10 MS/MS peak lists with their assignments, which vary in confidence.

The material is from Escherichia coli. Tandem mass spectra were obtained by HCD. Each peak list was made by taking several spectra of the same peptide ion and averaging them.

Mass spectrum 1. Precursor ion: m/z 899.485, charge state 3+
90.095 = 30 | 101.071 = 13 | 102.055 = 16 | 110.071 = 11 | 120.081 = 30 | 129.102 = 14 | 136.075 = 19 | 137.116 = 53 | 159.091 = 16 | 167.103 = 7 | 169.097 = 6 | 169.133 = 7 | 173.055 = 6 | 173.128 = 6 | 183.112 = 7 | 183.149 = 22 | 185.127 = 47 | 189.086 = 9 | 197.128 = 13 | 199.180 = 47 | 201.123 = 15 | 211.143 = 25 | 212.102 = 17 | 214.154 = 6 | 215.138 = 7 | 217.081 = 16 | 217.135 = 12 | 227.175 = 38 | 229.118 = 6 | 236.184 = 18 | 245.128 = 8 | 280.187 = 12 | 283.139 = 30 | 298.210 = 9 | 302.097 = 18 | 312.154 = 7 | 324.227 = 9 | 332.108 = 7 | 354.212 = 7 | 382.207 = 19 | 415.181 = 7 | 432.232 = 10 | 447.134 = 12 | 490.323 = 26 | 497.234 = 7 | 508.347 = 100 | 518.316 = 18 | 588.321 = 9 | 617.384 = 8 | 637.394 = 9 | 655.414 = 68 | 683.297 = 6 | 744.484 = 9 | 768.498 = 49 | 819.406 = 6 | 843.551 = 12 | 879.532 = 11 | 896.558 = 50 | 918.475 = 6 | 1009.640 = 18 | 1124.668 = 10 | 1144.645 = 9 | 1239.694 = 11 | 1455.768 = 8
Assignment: LIVK(deam)PNAVN(deam)GELSEDDIQLFPLLR(cit)
Estimated confidence: 0.30
Other candidates: SATTTPAQVSRVISDSASAHSVVIRR, probability 0.10; LIVK(deam)PN(deam)AVN(deam)GELSEDDIQLFPLLR, probability 0.10; LIVK(deam)PNAVNGELSEDDIQ(deam)LFPLLR(cit), probability 0.05
Marked peaks for the first candidate: 101.071 = imm(Q) | 102.055 = imm(E) | 120.081 = imm(F) | 199.180 = a2 | 227.175 = b2

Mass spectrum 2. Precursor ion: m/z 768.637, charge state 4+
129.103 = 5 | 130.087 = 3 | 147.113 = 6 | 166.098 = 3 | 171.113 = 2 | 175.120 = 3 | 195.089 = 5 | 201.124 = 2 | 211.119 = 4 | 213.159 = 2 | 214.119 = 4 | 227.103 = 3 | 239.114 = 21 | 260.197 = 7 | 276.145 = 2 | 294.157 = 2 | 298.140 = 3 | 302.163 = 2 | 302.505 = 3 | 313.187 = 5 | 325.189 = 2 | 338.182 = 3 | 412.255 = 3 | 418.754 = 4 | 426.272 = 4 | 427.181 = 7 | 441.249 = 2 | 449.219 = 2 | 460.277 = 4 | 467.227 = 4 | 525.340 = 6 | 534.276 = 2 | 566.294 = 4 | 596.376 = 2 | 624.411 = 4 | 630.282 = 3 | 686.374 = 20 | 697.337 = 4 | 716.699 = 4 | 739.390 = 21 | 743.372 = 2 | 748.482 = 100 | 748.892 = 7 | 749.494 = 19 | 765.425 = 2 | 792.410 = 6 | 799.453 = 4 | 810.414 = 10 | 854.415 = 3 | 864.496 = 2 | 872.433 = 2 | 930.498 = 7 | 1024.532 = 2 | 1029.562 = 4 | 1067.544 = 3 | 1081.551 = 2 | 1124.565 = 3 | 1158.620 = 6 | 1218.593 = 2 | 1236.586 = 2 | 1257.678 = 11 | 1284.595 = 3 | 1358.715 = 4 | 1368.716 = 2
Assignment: SDLFLNHM(ox)VIDM(ox)KHTVEVMIPEAEIK
Estimated confidence: 0.85
Marked peaks: 129.103 = y1-H2O | 130.087 = y1-NH3 | 147.113 = y1 | 260.197 = y2 | 298.140 = b3-H2O | 338.182 = int(HTV) | 427.181 = int(PEAE) | 441.249 = int(VMIP) | 460.277 = y4 | 467.227 = int(HTVE) | 686.374 = y6 | 739.390 = y13-H2O++ | 799.453 = y7 | 930.498 = y8 | 1029.562 = y9 | 1158.620 = y10 | 1257.678 = y11 | 1284.595 = b11-NH3 | 1358.715 = y12

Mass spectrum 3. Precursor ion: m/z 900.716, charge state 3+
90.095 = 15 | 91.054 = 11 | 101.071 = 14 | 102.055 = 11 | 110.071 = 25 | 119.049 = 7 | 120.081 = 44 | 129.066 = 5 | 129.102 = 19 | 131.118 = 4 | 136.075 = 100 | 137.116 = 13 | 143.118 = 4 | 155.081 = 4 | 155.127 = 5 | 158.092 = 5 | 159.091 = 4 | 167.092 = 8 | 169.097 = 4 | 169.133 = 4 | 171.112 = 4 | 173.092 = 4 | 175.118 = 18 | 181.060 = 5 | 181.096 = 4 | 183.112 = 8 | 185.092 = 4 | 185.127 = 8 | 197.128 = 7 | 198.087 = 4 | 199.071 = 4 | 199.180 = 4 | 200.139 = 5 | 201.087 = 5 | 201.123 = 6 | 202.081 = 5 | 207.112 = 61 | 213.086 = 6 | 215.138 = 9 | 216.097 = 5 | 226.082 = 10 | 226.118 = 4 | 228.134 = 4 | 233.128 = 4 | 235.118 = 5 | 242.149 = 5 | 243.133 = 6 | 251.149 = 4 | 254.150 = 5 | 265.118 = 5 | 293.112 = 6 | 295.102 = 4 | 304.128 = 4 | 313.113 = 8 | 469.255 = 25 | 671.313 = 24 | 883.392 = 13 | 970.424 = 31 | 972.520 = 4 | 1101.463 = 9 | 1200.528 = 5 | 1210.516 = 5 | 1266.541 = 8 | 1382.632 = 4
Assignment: AYENSFSGNQDVM(cam)VMSPDSDFFR
Estimated confidence: 0.75
Other candidates: (cam)-AYENSFSGNQDVMVMSPDSDFFR, probability 0.05
Localization is not certain.
Marked peaks for the first candidate: 101.071 = imm(Q) | 102.055 = imm(E) | 120.081 = imm(F) | 136.075 = imm(Y) | 158.092 = y1-NH3 | 175.118 = y1 | 185.092 = int(SP) | 202.081 = int(NS) | 207.112 = a2 | 213.086 = int(PD) | 265.118 = int(YE-CO) | 293.112 = int(YE) | 469.255 = y3 | 671.313 = y5 | 883.392 = y7 | 1101.463 = y9 | 1200.528 = y10

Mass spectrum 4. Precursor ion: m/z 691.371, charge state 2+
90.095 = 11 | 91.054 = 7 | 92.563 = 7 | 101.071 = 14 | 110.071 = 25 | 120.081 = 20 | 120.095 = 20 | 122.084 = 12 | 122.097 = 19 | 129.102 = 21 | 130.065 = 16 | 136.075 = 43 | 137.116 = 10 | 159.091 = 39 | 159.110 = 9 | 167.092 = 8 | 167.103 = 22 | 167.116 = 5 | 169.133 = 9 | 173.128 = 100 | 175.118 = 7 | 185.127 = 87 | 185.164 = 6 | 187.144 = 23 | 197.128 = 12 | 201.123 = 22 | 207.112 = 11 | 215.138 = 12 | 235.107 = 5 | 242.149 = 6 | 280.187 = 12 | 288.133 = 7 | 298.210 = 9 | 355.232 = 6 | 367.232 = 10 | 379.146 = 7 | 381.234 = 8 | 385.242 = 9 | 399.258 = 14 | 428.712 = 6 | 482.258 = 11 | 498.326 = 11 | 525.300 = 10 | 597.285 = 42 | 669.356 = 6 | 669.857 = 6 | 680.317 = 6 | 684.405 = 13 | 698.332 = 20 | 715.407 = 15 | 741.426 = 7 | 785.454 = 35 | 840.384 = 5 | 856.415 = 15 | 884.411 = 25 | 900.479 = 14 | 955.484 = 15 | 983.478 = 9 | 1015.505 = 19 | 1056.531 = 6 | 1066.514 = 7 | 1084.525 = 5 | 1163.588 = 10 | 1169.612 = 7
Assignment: SLR(+10)DDTWVTLR(+10)
Estimated confidence: 0.99
Marked peaks: 159.091 = imm(W) | 167.116 = y1-H2O | 173.128 = a2 | 185.127 = y1 | 187.144 = int(TL-CO) | 197.128 = int(TL-H2O) | 201.123 = b2 | 215.138 = int(TL) | 288.133 = int(TW) | 298.210 = y2 | 367.232 = b3 | 399.258 = y3 | 482.258 = b4 | 498.326 = y4 | 597.285 = b5 | 680.317 = b6-H2O | 684.405 = y5 | 698.332 = b6 | 785.454 = y6 | 856.415 = a7 | 884.411 = b7 | 900.479 = y7 | 955.484 = a8 | 983.478 = b8 | 1015.505 = y8 | 1056.531 = a9 | 1066.514 = b9-H2O | 1084.525 = b9

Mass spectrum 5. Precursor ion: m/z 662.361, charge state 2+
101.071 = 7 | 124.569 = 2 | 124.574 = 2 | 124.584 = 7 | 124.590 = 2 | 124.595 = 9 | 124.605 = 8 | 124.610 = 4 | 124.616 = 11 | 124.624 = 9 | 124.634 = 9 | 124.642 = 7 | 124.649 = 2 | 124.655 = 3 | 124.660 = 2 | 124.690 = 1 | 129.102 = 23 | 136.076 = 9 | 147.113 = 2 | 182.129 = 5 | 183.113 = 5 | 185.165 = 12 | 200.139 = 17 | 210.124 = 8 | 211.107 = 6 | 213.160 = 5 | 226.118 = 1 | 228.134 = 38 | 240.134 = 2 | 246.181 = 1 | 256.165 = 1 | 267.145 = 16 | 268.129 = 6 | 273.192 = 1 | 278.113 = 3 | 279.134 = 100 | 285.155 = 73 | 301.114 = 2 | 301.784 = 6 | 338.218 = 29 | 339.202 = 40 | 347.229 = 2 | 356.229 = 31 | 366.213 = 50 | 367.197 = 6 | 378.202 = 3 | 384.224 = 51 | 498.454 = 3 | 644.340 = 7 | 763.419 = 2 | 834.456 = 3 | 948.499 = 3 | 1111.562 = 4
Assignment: LVYNATDTVTVK
Estimated confidence: 0.90
Marked peaks: 129.102 = y1-H2O | 136.076 = imm(Y) | 147.113 = y1 | 185.165 = a2 | 213.160 = b2 | 246.181 = y2 | 347.229 = y3 | 644.340 = b6-H2O | 763.419 = y7 | 834.456 = y8 | 948.499 = y9 | 1111.562 = y10

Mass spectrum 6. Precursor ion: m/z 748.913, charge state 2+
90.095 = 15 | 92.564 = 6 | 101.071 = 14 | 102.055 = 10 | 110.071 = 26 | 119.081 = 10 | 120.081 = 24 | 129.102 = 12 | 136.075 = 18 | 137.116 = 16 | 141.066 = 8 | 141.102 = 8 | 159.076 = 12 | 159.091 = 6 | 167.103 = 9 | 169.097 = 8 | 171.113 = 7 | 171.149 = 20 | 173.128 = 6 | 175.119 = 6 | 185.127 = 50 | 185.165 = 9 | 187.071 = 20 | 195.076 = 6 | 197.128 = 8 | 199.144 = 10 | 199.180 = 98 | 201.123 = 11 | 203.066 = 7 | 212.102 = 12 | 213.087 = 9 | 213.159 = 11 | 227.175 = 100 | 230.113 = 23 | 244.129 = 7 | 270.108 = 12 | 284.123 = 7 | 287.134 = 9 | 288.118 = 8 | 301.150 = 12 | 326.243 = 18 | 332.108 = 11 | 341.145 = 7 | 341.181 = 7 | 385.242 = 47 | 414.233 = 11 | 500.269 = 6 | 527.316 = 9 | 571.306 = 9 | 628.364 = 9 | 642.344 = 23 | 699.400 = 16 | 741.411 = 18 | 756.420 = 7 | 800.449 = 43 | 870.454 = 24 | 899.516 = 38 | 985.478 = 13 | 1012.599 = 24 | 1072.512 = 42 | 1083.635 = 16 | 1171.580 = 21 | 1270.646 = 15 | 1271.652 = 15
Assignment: IIVVSDEVAADTVR(+10)
Estimated confidence: 0.99
Marked peaks: 102.055 = imm(E) | 159.076 = int(AD-CO) | 171.113 = int(VA) | 171.149 = int(VV-CO) | 173.128 = int(TV-CO) | 185.127 = y1 | 185.165 = int(IV-CO) | 187.071 = int(AD) | 199.144 = int(VV) | 199.180 = a2 | 201.123 = int(TV) | 203.066 = int(SD) | 213.159 = int(IV) | 227.175 = b2 | 270.108 = int(ADT-H2O) | 288.118 = int(ADT) | 326.243 = b3 | 332.108 = int(SDE) | 385.242 = y3 | 500.269 = y4 | 571.306 = y5 | 642.344 = y6 | 741.411 = y7 | 870.454 = y8 | 985.478 = y9 | 1072.512 = y10 | 1171.580 = y11 | 1270.646 = y12 | 1271.652 = y12 isotope

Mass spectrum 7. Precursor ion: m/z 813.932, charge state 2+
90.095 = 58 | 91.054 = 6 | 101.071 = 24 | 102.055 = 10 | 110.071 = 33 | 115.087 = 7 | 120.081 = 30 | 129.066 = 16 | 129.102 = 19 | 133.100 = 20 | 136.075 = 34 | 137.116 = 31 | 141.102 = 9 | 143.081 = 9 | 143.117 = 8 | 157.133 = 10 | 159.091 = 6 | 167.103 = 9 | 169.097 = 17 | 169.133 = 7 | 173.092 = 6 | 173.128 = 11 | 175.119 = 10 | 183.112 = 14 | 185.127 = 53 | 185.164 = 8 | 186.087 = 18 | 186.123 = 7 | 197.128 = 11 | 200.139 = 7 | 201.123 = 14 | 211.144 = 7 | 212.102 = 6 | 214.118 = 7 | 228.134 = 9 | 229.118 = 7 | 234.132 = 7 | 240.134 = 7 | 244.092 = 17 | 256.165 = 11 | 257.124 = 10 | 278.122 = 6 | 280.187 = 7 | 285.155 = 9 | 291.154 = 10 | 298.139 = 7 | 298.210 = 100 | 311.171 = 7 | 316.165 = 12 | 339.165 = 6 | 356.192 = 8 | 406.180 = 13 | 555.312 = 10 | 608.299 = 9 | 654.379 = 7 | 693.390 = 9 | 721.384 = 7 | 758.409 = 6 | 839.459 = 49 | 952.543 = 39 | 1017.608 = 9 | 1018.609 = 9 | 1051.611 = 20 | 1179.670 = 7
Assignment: GADK(carb)QVIGQVAADLR(carb)
Estimated confidence: 0.60
Marked peaks: 101.071 = a2 | 129.066 = b2 | 244.092 = b3

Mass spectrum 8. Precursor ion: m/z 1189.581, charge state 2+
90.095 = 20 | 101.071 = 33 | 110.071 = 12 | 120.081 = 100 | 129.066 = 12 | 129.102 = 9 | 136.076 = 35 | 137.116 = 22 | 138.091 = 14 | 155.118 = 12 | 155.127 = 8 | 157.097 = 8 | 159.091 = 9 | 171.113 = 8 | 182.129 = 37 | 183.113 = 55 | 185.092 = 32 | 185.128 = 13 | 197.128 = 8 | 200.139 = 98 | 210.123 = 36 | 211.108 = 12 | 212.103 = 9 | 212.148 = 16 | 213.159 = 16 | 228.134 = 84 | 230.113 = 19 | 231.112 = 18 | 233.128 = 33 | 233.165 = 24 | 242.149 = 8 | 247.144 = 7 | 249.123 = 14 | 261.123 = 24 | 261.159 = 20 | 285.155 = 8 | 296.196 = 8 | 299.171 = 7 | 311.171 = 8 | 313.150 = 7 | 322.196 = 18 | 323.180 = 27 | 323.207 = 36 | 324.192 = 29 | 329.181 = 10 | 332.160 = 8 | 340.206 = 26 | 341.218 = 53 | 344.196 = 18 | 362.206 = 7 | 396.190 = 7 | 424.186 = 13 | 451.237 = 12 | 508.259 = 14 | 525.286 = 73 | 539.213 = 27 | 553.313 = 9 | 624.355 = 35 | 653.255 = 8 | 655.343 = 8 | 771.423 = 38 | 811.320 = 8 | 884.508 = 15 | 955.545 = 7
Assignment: QVLF(deam)TTPYYDNSALFVGQQGK(deam)
Estimated confidence: 0.60
Marked peaks: 101.071 = a1 | 120.081 = imm(F) | 136.076 = imm(Y) | 200.139 = a2 | 210.123 = b2-H2O | 211.108 = b2-NH3 | 228.134 = b2 | 285.155 = int(VGQ) | 323.207 = b3-H2O | 324.192 = b3-NH3 | 341.218 = b3 | 424.186 = int(PYY) | 539.213 = int(PYYD) | 653.255 = int(PYYDN) | 771.423 = b7-NH3

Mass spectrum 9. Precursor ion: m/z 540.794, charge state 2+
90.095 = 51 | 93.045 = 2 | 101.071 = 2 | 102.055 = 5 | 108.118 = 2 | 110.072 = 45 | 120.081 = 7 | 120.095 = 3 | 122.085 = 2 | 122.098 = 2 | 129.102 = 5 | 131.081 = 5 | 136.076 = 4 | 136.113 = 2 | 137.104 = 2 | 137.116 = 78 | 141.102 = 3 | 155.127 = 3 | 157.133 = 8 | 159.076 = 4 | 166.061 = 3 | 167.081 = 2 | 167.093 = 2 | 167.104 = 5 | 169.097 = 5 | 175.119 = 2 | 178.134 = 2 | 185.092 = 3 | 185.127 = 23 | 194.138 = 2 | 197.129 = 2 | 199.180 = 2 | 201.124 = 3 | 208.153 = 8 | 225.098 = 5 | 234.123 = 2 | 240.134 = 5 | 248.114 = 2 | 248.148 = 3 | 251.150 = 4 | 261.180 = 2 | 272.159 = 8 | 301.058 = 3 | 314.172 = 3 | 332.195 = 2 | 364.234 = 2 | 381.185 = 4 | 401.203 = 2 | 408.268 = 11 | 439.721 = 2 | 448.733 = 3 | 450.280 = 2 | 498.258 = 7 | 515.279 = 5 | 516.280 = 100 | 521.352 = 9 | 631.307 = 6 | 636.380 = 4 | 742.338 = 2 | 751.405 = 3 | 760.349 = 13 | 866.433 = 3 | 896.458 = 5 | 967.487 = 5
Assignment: LAK(+8)EDPSFR(+10)
Estimated confidence: 0.99
Marked peaks: 102.055 = imm(E) | 120.081 = imm(F) | 157.133 = a2 | 185.127 = b2 | 332.195 = y2 | 381.185 = int(K(+8)ED) | 448.733 = b8++ | 450.280 = b4 | 516.280 = y4 | 631.307 = y5 | 742.338 = y6-H2O | 760.349 = y6 | 896.458 = b8 | 967.487 = y8

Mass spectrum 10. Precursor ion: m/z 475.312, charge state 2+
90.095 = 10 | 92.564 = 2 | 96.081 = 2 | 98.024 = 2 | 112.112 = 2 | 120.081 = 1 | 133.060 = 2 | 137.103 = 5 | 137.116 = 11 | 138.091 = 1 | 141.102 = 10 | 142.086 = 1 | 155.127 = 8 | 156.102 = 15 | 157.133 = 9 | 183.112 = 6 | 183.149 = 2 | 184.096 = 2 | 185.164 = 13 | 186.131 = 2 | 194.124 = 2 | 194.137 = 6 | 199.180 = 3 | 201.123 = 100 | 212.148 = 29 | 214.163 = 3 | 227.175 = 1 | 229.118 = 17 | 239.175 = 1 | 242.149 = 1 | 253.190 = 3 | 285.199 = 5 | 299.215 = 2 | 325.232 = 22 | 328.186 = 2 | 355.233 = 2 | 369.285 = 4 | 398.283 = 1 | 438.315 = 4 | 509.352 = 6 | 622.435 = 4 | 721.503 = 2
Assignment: DIVLAIIGK(+8)
Estimated confidence: 0.99
Marked peaks: 137.116 = y1-H2O | 155.127 = y1 | 194.137 = y2-H2O | 199.180 = int(II-CO) | 201.123 = a2 | 212.148 = y2 | 227.175 = int(II) | 229.118 = b2 | 325.232 = y3 | 328.186 = b3 | 355.233 = int(AIIG) | 438.315 = y4 | 509.352 = y5 | 622.435 = y6 | 721.503 = y7